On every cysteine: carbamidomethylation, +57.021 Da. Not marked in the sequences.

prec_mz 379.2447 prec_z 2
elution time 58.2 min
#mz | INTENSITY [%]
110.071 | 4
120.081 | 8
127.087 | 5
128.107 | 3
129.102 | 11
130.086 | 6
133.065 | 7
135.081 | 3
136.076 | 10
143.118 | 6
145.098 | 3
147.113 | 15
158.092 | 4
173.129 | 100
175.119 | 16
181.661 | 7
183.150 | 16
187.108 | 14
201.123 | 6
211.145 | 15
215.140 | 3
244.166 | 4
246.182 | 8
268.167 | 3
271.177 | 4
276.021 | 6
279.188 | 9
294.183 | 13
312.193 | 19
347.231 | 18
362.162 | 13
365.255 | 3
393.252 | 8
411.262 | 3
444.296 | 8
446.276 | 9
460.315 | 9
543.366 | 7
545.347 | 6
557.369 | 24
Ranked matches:
1) SLPLTVK: 99%
Molecular formula: C35H64N8O10
Theoretical neutral mass: 756.4745 Da
Precursor mass error: +0.4 ppm
Bonds covered: 5 of 6
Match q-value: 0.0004
Source protein: Uncharacterized protein (Rv0311, O07238)
Organism: Mycobacterium tuberculosis
Order not fixed by the main ion series: S1-L2
Marked peaks:
147.113 y1
246.182 y2
347.231 y3
460.315 y4
557.369 y5
279.188 y5^2
201.123 b2
411.262 b4
129.102 y1-H2O
130.086 y1-NH3
393.252 b4-H2O
173.129 a2
183.150 LP-CO internal
211.145 LP internal
215.140 LT internal
294.183 PLT-H2O internal
312.193 PLT internal

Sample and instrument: The biological source of the sample is Mycobacterium tuberculosis H37Rv. Protein cleavage by trypsin. Spectra were acquired on Orbitrap Eclipse.